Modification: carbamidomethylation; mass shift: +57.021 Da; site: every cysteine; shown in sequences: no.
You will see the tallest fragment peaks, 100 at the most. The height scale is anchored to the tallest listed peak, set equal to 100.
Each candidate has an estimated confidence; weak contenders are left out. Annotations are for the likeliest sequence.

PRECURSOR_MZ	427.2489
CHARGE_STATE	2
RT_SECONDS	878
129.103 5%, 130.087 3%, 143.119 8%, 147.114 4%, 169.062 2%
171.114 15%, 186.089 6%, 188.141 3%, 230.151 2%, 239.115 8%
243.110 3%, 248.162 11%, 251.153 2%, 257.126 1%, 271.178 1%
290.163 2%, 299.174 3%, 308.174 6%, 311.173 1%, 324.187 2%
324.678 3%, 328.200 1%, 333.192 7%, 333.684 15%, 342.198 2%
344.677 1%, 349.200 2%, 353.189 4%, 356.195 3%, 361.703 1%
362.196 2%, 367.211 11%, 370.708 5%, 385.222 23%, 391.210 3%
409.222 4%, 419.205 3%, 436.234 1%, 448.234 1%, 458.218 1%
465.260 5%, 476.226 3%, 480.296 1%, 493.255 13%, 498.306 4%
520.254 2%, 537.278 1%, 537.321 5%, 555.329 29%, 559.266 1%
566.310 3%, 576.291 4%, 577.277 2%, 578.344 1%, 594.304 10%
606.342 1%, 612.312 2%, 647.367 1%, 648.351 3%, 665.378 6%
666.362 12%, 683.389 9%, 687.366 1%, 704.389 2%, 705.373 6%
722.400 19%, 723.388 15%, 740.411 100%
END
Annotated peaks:
y1 +K	147.114
y2 +T	248.162
y3 +H	385.222
y4 +I	498.306
y5 +G	555.329
y6 +Q	683.389
y6^2	342.198
y7 +G	740.411
y7^2	370.708
b2 +IG	171.114
b3 +Q	299.174
b4 +G	356.195
b6 +IH	606.342
y1-H2O	129.103
y1-NH3	130.087
y2-H2O	230.151
y3-H2O	367.211
y4-H2O	480.296
y5-H2O	537.321
y6-H2O	665.378
y6-NH3	666.362
y6-H2O^2	333.192
y6-NH3^2	333.684
y7-H2O	722.400
y7-NH3	723.388
y7-H2O^2	361.703
y7-NH3^2	362.196
a2	143.119
a3	271.178
a4	328.200
a6	578.344
internal-GQ	186.089
internal-HT	239.115
internal-GQG	243.110
internal-IH	251.153
internal-GIH	308.174
internal-GIHT	409.222
internal-QGIH	436.234
Possible sequences:
1. IGQGIHTK 0.99
Error: +1.8 ppm
Matched intensity: 80%
Bond coverage: 7 of 7
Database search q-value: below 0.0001
Neutral mass: 852.483 Da

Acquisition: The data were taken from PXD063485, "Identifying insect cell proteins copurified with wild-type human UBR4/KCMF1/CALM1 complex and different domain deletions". The biological material was derived from Trichoplusia ni. Sample details: strain: High Five cells; material: purified recombinant human UBR4/KCMF1/CALM1 complex with copurified insect proteins; extract: HisTrap affinity and size-exclusion purification. Proteolytic enzyme: trypsin. Instrument and fragmentation method: Orbitrap Exploris 480, HCD.